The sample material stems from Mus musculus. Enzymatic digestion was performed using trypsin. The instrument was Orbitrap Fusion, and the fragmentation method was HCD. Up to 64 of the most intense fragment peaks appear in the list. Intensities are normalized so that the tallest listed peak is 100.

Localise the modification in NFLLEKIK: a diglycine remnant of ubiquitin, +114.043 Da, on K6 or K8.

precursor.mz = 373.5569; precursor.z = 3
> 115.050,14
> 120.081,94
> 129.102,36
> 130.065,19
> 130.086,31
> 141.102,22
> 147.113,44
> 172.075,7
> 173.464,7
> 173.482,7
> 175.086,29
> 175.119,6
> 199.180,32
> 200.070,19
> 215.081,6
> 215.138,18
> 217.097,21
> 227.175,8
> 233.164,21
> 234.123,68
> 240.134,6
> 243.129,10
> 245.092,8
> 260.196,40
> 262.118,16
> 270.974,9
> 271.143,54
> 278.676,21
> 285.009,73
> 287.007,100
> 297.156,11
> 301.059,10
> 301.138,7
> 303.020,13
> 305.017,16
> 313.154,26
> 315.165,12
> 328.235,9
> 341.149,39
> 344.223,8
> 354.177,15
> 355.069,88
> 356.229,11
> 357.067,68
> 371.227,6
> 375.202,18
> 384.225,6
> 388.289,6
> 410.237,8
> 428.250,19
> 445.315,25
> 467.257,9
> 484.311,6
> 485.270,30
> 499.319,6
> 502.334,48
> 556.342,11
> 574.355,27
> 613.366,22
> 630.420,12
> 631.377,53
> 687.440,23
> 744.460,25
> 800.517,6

A modification at K6 accounts for y1 at 147.113 and y2 at 260.196, whereas one at K8 does not. The position is K6, as in NFLLEK[GG]IK.

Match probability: 99%
Ion assignments: 120.08 [imm(F)]; 234.12 [a2]; 631.38 [y4]; 502.33 [y3]; 147.11 [y1]; 260.20 [y2]; 129.10 [y1-H2O]; 130.09 [y1-NH3]; 485.27 [internal-LEK[GG]]; 744.46 [y5]; 613.37 [y4-H2O]; 375.20 [b3]; 262.12 [b2]; 467.26 [internal-LEK[GG]-H2O]; 245.09 [b2-NH3]